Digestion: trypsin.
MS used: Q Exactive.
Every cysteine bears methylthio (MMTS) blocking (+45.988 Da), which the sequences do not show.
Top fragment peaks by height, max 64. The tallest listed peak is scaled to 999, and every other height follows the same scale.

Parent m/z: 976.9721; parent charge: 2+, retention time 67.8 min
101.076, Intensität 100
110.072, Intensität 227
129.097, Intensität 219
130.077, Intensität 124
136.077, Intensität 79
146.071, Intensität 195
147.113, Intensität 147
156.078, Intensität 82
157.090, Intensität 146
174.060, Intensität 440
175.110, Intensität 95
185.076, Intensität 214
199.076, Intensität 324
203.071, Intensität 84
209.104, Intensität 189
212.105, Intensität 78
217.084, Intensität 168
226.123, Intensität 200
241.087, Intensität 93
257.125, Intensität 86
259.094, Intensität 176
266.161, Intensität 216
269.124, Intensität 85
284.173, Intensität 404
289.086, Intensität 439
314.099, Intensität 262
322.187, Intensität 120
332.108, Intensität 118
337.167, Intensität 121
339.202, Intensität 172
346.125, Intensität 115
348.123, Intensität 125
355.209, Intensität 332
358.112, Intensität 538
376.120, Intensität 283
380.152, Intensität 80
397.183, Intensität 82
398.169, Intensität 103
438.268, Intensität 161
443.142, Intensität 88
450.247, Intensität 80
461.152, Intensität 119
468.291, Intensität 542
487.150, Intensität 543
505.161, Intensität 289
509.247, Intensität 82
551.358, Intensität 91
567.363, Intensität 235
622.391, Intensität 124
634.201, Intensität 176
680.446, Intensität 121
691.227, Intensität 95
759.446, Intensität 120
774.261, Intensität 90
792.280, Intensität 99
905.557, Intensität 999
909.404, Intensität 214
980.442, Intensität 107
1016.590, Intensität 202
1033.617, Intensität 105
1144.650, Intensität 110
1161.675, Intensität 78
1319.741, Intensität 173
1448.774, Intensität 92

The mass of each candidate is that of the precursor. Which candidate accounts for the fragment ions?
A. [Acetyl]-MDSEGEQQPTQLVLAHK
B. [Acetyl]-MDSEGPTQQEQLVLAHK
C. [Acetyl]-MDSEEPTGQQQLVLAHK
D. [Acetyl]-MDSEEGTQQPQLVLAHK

[Acetyl]-MDSEEGTQQPQLVLAHK, listed as D. The number of matched b and y ions is 12 for A, 11 for B, 13 for C and 18 for D.

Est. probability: 99%
Annotation: y1 at 147.11 | y2 at 284.17 | y3 at 355.21 | y4 at 468.29 | y5 at 567.36 | y6 at 680.45 | y8 at 905.56 | y9 at 1033.62 | y10 at 1161.68 | y12 at 1319.74 | y13 at 1448.77 | b1 at 174.06 | b2 at 289.09 | b3 at 376.12 | b4 at 505.16 | b5 at 634.20 | b6 at 691.23 | b7 at 792.28 | y2-H2O at 266.16 | y9-NH3 at 1016.59 | y10-NH3 at 1144.65 | b3-H2O at 358.11 | b4-H2O at 487.15 | b7-H2O at 774.26 | a3 at 348.12 | int(AH) at 209.10 | int(SE) at 217.08 | int(QQ) at 257.13 | int(EE) at 259.09 | int(DSE-H2O) at 314.10 | int(LAH) at 322.19 | int(DSE) at 332.11 | int(PQL) at 339.20 | int(SEE) at 346.13 | int(PQLV) at 438.27 | int(DSEE) at 461.15 | int(PQLVL) at 551.36 | int(PQLVLA) at 622.39 | H immonium at 110.07